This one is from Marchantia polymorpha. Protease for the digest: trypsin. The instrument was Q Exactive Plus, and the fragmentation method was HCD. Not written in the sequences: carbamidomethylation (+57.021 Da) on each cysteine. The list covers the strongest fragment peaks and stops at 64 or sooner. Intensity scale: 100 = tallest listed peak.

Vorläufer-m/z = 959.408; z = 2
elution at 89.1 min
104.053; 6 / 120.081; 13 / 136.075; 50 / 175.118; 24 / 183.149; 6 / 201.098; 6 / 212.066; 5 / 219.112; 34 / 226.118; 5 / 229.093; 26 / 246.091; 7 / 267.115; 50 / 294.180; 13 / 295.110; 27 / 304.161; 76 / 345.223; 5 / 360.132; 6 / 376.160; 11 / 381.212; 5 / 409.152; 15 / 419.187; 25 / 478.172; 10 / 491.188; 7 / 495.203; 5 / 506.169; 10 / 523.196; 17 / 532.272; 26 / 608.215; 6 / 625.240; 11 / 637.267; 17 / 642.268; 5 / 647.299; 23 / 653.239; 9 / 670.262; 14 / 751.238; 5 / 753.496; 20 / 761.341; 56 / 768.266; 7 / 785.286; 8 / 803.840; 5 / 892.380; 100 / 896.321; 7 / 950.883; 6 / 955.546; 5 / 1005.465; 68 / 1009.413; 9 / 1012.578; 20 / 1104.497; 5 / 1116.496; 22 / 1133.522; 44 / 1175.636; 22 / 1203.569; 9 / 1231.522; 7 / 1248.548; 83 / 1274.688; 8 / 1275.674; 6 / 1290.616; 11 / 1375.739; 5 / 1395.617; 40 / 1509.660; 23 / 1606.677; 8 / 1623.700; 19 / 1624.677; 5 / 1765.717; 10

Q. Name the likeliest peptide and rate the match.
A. YMNNFDQLMNDLDER
P(correct): 0.99

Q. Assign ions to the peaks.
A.
  104.053 immonium M
  120.081 immonium F
  136.075 immonium Y
  175.118 y1
  201.098 internal NN-28
  229.093 internal NN
  246.091 internal MN
  267.115 a2
  295.110 b2
  304.161 y2
  360.132 internal MNN
  376.160 internal NNF
  409.152 b3
  419.187 y3
  491.188 internal NNFD
  495.203 a4
  506.169 b4-17
  523.196 b4
  532.272 y4
  642.268 a5
  647.299 y5
  653.239 b5-17
  670.262 b5
  761.341 y6
  768.266 b6-17
  785.286 b6
  803.840 y13-17^2+
  892.380 y7
  896.321 b7-17
  1005.465 y8
  1009.413 b8-17
  1116.496 y9-17
  1133.522 y9
  1231.522 y10-17
  1248.548 y10
  1395.617 y11
  1509.660 y12
  1606.677 y13-17
  1623.700 y13
Probable second peptide in the scan: HNGEAQPQLEVSPITVYGSDPVLVLGR (3+, m/z 959.17): y3 345.223, b6 637.267, y7 753.496, y10 1012.578, b10 1104.497, y11 1175.636, b11 1203.569